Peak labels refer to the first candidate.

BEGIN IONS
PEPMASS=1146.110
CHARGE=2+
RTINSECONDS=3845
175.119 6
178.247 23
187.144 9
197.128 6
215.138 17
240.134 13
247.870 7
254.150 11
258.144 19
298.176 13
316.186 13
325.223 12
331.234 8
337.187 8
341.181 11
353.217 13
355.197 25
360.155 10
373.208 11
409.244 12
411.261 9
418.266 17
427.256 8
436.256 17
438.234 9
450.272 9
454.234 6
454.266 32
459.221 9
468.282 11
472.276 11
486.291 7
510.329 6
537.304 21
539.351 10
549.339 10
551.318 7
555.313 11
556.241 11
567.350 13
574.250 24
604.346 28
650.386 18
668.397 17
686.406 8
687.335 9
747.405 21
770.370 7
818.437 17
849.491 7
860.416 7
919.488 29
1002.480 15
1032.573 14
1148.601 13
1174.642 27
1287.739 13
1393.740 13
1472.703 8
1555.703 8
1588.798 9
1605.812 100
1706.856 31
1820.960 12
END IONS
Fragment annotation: 1605.812 y14; 454.266 b5-H2O; 1706.856 y15; 919.488 y8; 604.346 y5; 574.250 internal-PDFVD; 747.405 y6; 258.144 b3; 418.266 y4; 818.437 y7; 215.138 internal-TL; 668.397 b7-H2O; 1032.573 y9; 240.134 b3-H2O; 298.176 internal-TLT-H2O; 353.217 b4-H2O; 567.350 b6-H2O; 316.186 internal-TLT; 1393.740 y12; 373.208 internal-GTLT; 472.276 b5; 360.155 internal-PDF; 687.335 internal-PDFVDI; 1588.798 y14-NH3; 187.144 internal-TL-CO; 459.221 internal-PDFV; 331.234 y3; 686.406 b7; 197.128 internal-TL-H2O
Assignment: VGTLTLTPDFVDITAE(+14.02)WSIAK, probability 90%
Calculated mass: 2290.2097 Da
Share of listed intensity explained: 57%
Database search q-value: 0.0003

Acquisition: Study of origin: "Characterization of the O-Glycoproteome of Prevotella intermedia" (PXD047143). The sample comes from Prevotella intermedia ATCC 25611 = DSM 20706. Sample details: strain: ATCC 25611. Cleavage enzyme: trypsin. Measurements were performed with Orbitrap Fusion Lumos as the instrument.